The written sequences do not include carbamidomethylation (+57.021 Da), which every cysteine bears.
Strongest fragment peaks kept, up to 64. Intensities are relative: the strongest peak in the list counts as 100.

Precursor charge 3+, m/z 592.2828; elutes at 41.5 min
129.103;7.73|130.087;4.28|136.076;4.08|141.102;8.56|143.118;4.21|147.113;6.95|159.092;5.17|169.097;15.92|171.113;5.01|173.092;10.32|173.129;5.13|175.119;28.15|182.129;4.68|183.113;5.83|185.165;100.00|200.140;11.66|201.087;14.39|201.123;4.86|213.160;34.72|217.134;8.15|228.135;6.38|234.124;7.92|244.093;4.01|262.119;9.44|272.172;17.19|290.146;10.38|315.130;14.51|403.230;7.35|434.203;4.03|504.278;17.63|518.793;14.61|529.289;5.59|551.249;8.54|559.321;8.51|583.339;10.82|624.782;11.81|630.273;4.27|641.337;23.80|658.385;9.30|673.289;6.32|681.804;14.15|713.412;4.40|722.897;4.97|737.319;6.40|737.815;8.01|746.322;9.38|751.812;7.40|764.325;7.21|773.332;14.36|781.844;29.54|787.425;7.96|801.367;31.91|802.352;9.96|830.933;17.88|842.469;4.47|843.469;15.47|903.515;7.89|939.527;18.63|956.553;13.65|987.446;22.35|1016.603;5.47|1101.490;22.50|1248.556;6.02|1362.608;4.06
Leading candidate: LVAENFNWCHTIDR
Posterior probability: 0.99
Lower-ranked matches: none
PTMs: only the fixed ones; Formula: C78H115N23O23S; Calculated monoisotopic mass: 1773.8257 Da; Mass error: +0.5 ppm; Intensity explained: 63%; Backbone bonds with an ion: 12 of 13; Organism: Photorhabdus laumondii; Neutral mass: 1773.827 Da; Order not fixed by the main ion series: L1-V2
Matched peaks:
| m/z | ion |
|---|---|
| 185.17 | a2 |
| 213.16 | b2 |
| 801.37 | y6 |
| 781.84 | y12++ |
| 175.12 | y1 |
| 641.34 | y5 |
| 1101.49 | y8 |
| 987.45 | y7 |
| 504.28 | y4 |
| 315.13 | internal AEN |
| 201.09 | internal AE |
| 773.33 | y12-NH3++ |
| 681.80 | y10++ |
| 624.78 | y9++ |
| 290.15 | y2 |
| 173.09 | internal AE-CO |
| 262.12 | internal NF |
| 746.32 | y11++ |
| 551.25 | y8++ |
| 737.82 | y11-NH3++ |
| 234.12 | internal NF-CO |
| 403.23 | y3 |
| 737.32 | y11-H2O++ |
| 673.29 | y10-NH3++ |
| 1248.56 | y9 |
| 159.09 | immonium W |
| 171.11 | internal VA |
| 143.12 | internal VA-CO |
| 1362.61 | y10 |
| 244.09 | internal EN |

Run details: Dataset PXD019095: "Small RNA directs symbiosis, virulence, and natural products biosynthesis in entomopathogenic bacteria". Source organism: Photorhabdus laumondii. The digestion used trypsin. The instrument was Q Exactive.